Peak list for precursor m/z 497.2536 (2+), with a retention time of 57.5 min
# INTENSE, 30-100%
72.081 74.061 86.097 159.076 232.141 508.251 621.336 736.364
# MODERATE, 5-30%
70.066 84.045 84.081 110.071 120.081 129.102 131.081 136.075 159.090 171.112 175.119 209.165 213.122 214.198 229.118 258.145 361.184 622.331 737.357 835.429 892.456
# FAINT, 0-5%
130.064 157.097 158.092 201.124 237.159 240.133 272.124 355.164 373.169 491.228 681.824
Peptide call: TGVDLFEGR [0.99]
Mods: none
Calculated monoisotopic mass: 992.4927 Da
Precursor error: -0.1 ppm
Explained intensity: 84%
Residues whose order the peaks leave open: none
Ions assigned: y1 +R (175.119) | y2 +G (232.141) | y3 +E (361.184) | y4 +F (508.251) | y5 +L (621.336) | y6 +D (736.364) | y7 +V (835.429) | y8 +G (892.456) | b2 +TG (159.076) | b3 +V (258.145) | b4 +D (373.169) | y1-NH3 (158.092) | y4-NH3 (491.228) | b3-H2O (240.133) | b4-H2O (355.164) | a1 (74.061) | a2 (131.081) | internal-GV-CO (129.102) | internal-GV (157.097) | internal-DL-CO (201.124) | internal-DL (229.118) | internal-GVD (272.124) | imm(V) (72.081) | imm(E-H2O) (84.045) | imm(L/I) (86.097) | imm(F) (120.081)

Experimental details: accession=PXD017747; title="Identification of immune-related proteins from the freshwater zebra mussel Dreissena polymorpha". The sample comes from Dreissena polymorpha. The peptides result from digestion with trypsin. MS/MS acquired on Q Exactive HF.